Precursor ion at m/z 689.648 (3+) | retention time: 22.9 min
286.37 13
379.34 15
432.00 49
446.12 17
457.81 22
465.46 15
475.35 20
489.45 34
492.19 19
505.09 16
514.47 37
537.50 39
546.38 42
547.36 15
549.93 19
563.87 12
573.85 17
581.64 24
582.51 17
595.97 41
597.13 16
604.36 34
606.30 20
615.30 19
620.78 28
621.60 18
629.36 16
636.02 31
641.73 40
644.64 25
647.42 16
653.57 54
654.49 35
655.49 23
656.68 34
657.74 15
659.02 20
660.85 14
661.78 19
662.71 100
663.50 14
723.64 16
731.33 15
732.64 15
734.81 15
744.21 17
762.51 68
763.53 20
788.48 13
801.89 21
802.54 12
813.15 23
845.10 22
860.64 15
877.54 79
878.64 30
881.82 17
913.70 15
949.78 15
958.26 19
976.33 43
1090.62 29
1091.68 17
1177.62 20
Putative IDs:
* SGPHLNM[Oxidation]HSNVDSASSYNK[Label:13C(6)]: 0.98
PTMs: oxidation on M7 and a heavy SILAC label on K19
Monoisotopic mass: 2065.9219 Da
Explained intensity: 37%
Species: Saccharomyces cerevisiae
Neutral mass: 2065.922 Da
Order not shown by the fragments: S1-G2, M7-H8, N10-V11, S13-A14, S15-N18
Fragment ions: 379.34 [b4], 489.45 [b9++], 595.97 [b11++], 604.36 [y5], 606.30 [b6], 641.73 [y17+++], 653.57 [b12++], 731.33 [y13++], 732.64 [b14++], 762.51 [y7], 763.53 [y7 M+1], 788.48 [y14++], 845.10 [y15++], 877.54 [y8], 878.64 [y8 M+1], 913.70 [y16++], 958.26 [b18++], 1090.62 [y10], 1091.68 [y10 M+1], 1177.62 [y11]

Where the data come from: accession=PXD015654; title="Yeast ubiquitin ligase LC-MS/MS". The material is from Saccharomyces cerevisiae. Sample conditions: material: cells; medium: synthetic complete medium (SILAC light/heavy); time: early logarithmic phase. Protein digestion was performed with trypsin. Data were collected with CID fragmentation on LTQ Orbitrap Velos. Fragment tolerance: 0.5 m/z.